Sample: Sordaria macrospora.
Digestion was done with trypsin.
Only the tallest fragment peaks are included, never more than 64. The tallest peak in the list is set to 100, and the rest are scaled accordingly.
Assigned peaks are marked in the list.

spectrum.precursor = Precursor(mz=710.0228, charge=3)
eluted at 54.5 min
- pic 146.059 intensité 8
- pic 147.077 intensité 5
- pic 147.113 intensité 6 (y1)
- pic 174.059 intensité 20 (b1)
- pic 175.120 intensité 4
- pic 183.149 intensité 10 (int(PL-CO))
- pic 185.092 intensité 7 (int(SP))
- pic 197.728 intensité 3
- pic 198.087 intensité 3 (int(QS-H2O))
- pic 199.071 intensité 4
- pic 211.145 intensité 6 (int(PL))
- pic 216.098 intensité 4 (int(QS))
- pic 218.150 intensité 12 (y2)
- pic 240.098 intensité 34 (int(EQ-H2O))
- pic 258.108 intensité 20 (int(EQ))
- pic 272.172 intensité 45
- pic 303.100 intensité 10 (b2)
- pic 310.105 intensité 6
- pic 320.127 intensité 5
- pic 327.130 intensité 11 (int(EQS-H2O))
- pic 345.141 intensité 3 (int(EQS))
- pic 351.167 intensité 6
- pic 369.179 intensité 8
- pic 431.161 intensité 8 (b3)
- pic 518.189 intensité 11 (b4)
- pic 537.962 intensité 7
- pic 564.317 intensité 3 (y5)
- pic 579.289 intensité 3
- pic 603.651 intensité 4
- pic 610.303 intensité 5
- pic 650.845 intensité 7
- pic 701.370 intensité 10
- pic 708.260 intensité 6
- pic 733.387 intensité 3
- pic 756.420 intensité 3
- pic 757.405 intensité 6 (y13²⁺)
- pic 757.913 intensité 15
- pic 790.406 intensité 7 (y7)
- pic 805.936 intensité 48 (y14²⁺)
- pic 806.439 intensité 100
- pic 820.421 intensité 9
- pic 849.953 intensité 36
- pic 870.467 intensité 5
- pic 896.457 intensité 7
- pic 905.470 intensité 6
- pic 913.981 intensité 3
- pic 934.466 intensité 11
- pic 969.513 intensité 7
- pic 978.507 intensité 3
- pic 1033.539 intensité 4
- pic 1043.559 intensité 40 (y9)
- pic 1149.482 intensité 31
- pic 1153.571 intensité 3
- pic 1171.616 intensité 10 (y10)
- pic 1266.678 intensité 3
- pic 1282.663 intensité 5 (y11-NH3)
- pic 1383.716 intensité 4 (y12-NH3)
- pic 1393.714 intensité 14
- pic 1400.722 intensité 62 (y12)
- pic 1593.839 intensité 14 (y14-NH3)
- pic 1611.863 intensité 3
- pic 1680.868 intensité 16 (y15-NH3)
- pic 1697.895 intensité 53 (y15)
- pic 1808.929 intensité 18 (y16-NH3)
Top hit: [Acetyl]-MEQSPLTQQPRPEAFQAK, probability 99%
Mods: acetylation on the N-terminus
Elemental formula: C92H146N26O30S
Theoretical neutral mass: 2127.0419 Da
Explained intensity: 53%
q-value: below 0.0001
Protein: Armadillo-like helical domain-containing protein (SMACR_08114, A0A8S8ZCU3)
Residues: 1-18
Organism: Sordaria macrospora
Residues whose order the peaks leave open: T7-Q8, P10-R11, P12-E13, A14-Q16